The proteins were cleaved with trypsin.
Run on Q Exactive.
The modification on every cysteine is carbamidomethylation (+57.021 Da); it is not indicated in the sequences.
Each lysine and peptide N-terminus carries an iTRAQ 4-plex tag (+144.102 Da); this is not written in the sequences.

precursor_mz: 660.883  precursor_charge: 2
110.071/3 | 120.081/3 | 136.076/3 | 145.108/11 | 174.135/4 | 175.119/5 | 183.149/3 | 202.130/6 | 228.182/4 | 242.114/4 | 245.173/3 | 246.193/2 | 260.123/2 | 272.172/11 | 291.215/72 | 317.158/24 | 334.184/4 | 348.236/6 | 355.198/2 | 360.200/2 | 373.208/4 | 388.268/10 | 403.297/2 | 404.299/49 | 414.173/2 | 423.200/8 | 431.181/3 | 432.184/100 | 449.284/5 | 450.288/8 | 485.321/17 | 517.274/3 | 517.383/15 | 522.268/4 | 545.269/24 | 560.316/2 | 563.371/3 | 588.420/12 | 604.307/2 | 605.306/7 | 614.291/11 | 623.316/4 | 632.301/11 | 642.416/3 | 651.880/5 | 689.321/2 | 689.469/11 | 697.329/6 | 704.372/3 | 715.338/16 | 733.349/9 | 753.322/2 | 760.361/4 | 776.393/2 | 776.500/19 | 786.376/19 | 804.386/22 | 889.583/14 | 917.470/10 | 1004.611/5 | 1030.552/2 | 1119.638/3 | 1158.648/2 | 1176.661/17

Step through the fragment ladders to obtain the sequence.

The precursor m/z of 660.883 at charge 2+ translates to a neutral mass of 1319.751 Da.

Starting from water plus a proton (19.018), the y series reads from the C-terminus:
y1 291.215: +272.197 = K(+144.10)
y2 404.299: +113.084 = L/I
y3 517.383: +113.084 = L/I
y4 588.420: +71.037 = A
y5 689.469: +101.049 = T
y6 776.500: +87.031 = S
y7 889.583: +113.083 = L/I
y8 1004.611: +115.028 = D
y9 1119.638: +115.027 = D
Subtracting the last y ion from MH+: 201.12 = G with the terminal +144.10

The b series goes from the N-terminus, and its starting value is a proton (1.007):
b1 202.130: +201.123 = G with the terminal +144.10
b2 317.158: +115.028 = D
b3 432.184: +115.026 = D
b4 545.269: +113.085 = L/I
b5 632.301: +87.032 = S
b6 733.349: +101.048 = T
b7 804.386: +71.037 = A
b8 917.470: +113.084 = L/I
b9 1030.552: +113.082 = L/I
Delta mass, final b ion to full peptide (MH+ minus water): 272.20 = K(+144.10)

Match: GDDLSTAILK, calculated mass 1319.754 Da. Note that the steps do not separate L from I.

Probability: 0.99
Peaks accounted for: b3 at 432.184, y1 at 291.215, y2 at 404.299, b4 at 545.269, b2 at 317.158, b7 at 804.386, b7-H2O at 786.376, y6 at 776.500, b6-H2O at 715.338, y3 at 517.383, y7 at 889.583, y4 at 588.420, tag ion at 145.108, b5 at 632.301, y5 at 689.469, b5-H2O at 614.291, b8 at 917.470, b6 at 733.349, b1 at 202.130, prec-H2O(2+) at 651.880, y8 at 1004.611, int(LSTA) at 373.208, a1 at 174.135, int(STA-H2O) at 242.114, a4 at 517.274, y9 at 1119.638, a7 at 776.393, int(STA) at 260.123, b9 at 1030.552, b3-H2O at 414.173, a5 at 604.307